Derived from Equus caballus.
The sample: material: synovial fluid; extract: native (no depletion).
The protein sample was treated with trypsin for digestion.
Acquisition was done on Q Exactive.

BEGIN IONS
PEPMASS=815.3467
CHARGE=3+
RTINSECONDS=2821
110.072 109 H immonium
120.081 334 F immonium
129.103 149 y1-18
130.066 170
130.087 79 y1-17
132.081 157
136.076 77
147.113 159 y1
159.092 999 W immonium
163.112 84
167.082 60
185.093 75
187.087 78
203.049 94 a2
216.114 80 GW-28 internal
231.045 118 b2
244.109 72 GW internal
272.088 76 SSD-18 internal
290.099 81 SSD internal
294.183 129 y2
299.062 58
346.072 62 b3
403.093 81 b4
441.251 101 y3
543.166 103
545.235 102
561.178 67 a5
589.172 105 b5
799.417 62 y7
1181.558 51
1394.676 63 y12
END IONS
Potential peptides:
1. C(+39.99)SDGWSSDATTLDEHGAMVFFK: 40%